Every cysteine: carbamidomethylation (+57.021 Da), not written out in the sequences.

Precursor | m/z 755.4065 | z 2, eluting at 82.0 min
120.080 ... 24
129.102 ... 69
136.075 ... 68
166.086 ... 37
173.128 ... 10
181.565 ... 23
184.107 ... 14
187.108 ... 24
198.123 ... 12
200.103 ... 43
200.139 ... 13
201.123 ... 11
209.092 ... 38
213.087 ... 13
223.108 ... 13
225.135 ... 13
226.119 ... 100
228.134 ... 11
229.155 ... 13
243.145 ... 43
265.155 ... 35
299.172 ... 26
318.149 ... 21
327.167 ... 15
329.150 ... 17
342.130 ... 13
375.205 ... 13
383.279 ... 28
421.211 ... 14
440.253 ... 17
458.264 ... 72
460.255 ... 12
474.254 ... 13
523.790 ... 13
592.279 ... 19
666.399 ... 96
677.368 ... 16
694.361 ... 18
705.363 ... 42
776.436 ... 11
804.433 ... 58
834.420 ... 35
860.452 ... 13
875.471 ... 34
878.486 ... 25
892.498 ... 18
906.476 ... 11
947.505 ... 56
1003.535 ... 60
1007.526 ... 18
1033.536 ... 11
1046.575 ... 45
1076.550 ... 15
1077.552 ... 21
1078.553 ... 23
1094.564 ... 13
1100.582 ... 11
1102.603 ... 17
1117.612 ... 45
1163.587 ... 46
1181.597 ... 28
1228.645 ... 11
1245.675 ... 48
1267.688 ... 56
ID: NKPPPEGNIVAQVF
Confidence: confident, 99%
Next best: nothing close
Mods: none; Calculated monoisotopic mass: 1508.7987 Da; Precursor mass error: -0.2 ppm; Share of listed intensity explained: 36%; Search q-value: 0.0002; Protein match: Solute carrier family 15 member 2 (SLC15A2, Q16348)
Assigned peaks: 226.119 is b2-NH3+, 1267.688 is y12+, 947.505 is b9+, 1245.675 is b12+, 1046.575 is b10+, 1117.612 is b11+, 243.145 is b2+, 166.086 is y1+, 834.420 is b8+, 265.155 is y2+, 299.172 is VAQ internal, 120.080 is immonium F, 592.279 is PPPEGN internal, 421.211 is PPPE internal, 225.135 is b2-H2O+, 523.790 is b10++, 474.254 is b9++, 375.205 is y3-H2O+, 1228.645 is b12-NH3+, 1100.582 is b11-NH3+

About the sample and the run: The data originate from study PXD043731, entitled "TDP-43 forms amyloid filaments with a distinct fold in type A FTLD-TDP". The sample was sourced from Homo sapiens. The proteins had been digested by chymotrypsin. MS/MS on Orbitrap Eclipse, fragmentation by HCD.